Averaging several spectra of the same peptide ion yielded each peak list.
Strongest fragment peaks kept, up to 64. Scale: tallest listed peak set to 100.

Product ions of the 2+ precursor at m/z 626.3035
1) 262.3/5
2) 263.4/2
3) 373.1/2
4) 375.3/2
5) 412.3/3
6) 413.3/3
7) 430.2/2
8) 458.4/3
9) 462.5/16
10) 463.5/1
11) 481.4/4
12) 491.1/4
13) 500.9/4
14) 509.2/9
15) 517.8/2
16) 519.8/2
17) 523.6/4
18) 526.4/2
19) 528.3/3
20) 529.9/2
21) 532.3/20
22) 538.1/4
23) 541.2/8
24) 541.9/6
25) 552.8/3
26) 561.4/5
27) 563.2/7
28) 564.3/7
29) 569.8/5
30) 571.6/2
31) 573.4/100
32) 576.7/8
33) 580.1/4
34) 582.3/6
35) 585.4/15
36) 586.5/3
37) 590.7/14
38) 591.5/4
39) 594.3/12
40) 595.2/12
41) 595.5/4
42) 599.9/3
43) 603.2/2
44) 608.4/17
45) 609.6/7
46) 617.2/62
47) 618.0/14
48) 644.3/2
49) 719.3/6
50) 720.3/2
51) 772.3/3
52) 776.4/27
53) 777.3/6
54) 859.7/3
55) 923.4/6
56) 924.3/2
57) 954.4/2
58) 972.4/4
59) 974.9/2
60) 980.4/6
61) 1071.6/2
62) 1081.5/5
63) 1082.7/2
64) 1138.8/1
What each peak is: 262.3: y(2) | 375.3: y(3) | 462.5: y(8)^2+ or y(4) | 532.3: y(10)-H2O^2+ | 541.2: y(10)^2+ | 569.8: y(11)^2+ | 573.4: y(5)-NH3 | 617.2: prec-H2O^2+ | 644.3: b(7)-H2O | 719.3: y(6) | 720.3: y(6) iso1 | 772.3: b(8)-H2O | 776.4: y(7) | 777.3: y(7) iso1 | 923.4: y(8) | 924.3: y(8) iso1 | 972.4: b(10)-H2O | 980.4: y(9) | 1081.5: y(10) | 1082.7: y(10) iso1
First choice: IGTGM(+15.99)GEQSLSR (99%)
Modifications: oxidation on M5; Cleavages seen: 8 of 11; Source protein: 1,3-beta-glucan synthase component bgs3 (bgs3, Q9P377); Residues: 1232-1243; Protein's organism: Schizosaccharomyces pombe; Order not fixed by the main ion series: E7-S9, S11-R12

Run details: The sample under study is from Schizosaccharomyces pombe. The method of fragmentation was CID. Fragment tolerance: 0.5 m/z.